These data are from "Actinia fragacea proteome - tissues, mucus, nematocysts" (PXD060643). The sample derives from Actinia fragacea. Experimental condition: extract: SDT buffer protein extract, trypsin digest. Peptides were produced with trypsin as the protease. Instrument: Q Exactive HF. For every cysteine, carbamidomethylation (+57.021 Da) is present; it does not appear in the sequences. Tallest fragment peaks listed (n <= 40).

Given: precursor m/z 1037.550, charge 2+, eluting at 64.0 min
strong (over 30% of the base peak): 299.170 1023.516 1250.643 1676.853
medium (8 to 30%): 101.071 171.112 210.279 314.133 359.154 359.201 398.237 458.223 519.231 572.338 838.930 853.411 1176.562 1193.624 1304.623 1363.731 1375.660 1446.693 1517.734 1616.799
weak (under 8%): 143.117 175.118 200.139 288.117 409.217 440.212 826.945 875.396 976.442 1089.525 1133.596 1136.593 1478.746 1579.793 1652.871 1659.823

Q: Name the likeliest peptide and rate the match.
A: {"GLQVPTDLGGIGLTNTQYAR": "99%"}

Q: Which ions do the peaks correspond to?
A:
1676.853,y16
299.170,b3
1250.643,y12
1023.516,y9
101.071,imm. Q
171.112,b2
838.930,y16++
1363.731,y13
1193.624,y11
398.237,b4
853.411,y7
314.133,PTD internal
143.117,a2
1136.593,y10
1659.823,y16-NH3
1478.746,y14
409.217,y3
1579.793,y15
175.118,y1

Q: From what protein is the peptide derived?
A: Very long-chain specific acyl-CoA dehydrogenase, mitochondrial (LOC116295518, A0A6P8HV19, Actinia tenebrosa), residues 125 to 144.

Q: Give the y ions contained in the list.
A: y1, y3, y7, y9, y10, y11, y12, y13, y14, y15 and y16.